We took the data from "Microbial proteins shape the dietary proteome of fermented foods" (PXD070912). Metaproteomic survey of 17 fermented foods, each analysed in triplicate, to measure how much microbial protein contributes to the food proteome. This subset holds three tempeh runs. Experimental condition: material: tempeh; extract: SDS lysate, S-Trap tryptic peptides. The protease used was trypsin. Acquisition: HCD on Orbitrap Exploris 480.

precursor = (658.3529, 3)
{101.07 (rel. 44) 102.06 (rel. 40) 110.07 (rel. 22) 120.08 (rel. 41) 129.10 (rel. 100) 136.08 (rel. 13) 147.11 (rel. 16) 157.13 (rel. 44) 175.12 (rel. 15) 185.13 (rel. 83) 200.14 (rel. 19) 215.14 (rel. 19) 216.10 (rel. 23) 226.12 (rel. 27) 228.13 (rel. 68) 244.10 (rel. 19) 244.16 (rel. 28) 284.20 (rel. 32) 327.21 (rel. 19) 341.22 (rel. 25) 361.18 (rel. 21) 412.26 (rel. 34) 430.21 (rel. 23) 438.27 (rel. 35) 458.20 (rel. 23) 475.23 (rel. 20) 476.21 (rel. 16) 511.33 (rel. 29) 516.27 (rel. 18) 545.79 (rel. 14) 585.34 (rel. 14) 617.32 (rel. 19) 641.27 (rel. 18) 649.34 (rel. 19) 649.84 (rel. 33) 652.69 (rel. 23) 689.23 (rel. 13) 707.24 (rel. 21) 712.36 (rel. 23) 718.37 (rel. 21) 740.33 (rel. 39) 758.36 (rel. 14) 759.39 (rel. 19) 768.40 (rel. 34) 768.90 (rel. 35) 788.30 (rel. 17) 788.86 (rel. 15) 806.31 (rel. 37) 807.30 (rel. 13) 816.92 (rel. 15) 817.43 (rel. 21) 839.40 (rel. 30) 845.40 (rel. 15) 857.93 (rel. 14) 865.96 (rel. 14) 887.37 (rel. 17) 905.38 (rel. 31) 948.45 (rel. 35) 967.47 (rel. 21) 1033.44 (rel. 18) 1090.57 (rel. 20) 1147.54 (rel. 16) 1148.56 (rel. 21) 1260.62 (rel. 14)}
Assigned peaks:
- y1 +K, 147.11
- y2 +P, 244.16
- y3 +P, 341.22
- y4 +P, 438.27
- y5 +F, 585.34
- y15++, 865.96
- b8, 948.45
- b10 +QA, 1147.54
- b11 +L, 1260.62
- b13++ +KF, 768.40
- b14++ +P, 816.92
- y1-H2O, 129.10
- b13-H2O++, 759.39
- a1, 102.06
- a2, 215.14
- precursor-NH3+++, 652.69
- int(RTDG), 430.21
- imm. Q, 101.07
- imm. F, 120.08
- b13++ 13C, 768.90
- b14++ 13C, 817.43
Top hit: EIFRTDGEQALKFPPPK
ID confidence: firm, 99%
Also possible: none
Modifications: none | Molecular formula: C91H141N23O26 | Monoisotopic mass: 1972.0418 Da | Precursor error: -2.5 ppm | Backbone bonds with an ion: 9 of 16 | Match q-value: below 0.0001 | Observed mass: 1972.037 Da | Residues the ladder does not order: E1-I2, F3-E8, Q9-A10
Another precursor seems to contribute: NEQAGLVGHQDVTDITGDHGVTVTETTFHGR (5+, m/z 659.12): y1 175.12, y4 516.27, y5 617.32, b7 712.36, y6 718.37